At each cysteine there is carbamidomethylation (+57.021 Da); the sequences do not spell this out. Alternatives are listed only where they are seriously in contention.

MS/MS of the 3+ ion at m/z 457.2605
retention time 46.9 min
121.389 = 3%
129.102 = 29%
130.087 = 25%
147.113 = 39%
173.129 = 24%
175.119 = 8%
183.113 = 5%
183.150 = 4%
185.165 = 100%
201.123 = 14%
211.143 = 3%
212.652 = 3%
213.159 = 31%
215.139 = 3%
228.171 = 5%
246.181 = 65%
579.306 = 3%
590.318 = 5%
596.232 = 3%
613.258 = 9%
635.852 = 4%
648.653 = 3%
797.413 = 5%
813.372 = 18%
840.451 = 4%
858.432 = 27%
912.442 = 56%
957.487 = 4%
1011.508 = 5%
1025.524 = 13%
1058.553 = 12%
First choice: VIVTVPREDDVK
Certainty: 50%
Also possible: VLVTVPREDDVK, probability 50%
These differ only by I and L, which have the same mass.
Ion assignments, assuming the first:
121.389 = 3% [none]
129.102 = 29% [y1-H2O+]
130.087 = 25% [y1-NH3+]
147.113 = 39% [y1+]
173.129 = 24% [internal VT-CO]
175.119 = 8% [none]
183.113 = 5% [internal VT-H2O]
183.150 = 4% [none]
185.165 = 100% [a2+]
201.123 = 14% [internal VT]
211.143 = 3% [none]
212.652 = 3% [none]
213.159 = 31% [b2+]
215.139 = 3% [none]
228.171 = 5% [y2-H2O+]
246.181 = 65% [y2+]
579.306 = 3% [y10++]
590.318 = 5% [none]
596.232 = 3% [none]
613.258 = 9% [internal PREDD]
635.852 = 4% [y11++]
648.653 = 3% [none]
797.413 = 5% [none]
813.372 = 18% [none]
840.451 = 4% [none]
858.432 = 27% [y7+]
912.442 = 56% [none]
957.487 = 4% [y8+]
1011.508 = 5% [none]
1025.524 = 13% [none]
1058.553 = 12% [y9+]

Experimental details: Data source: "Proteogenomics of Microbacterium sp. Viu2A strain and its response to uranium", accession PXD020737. The sample was sourced from Microbacterium sp. Experimental condition: strain: Viu2A. Digest: trypsin. MS/MS acquired on Q Exactive HF.